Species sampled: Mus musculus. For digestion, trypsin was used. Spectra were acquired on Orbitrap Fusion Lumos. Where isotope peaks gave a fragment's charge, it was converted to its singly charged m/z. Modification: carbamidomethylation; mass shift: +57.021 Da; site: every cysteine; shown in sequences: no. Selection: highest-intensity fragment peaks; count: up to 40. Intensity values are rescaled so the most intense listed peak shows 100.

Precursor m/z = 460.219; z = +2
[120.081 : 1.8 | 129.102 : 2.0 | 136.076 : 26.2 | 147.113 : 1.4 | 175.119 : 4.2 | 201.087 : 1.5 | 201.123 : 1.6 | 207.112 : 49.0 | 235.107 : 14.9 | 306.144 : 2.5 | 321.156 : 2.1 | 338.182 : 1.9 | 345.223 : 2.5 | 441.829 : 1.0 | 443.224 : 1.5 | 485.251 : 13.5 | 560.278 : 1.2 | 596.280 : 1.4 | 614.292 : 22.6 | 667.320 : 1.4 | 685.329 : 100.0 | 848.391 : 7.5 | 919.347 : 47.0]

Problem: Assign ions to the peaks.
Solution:
F immonium	120.081
Y immonium	136.076
y1	175.119
int AE	201.087
a2	207.112
b2	235.107
b3	306.144
y2-NH3	321.156
y2	338.182
y3	485.251
y4-H2O	596.280
y4	614.292
y5-H2O	667.320
y5	685.329
y6	848.391

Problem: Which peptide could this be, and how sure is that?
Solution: AYAEFYR [0.99]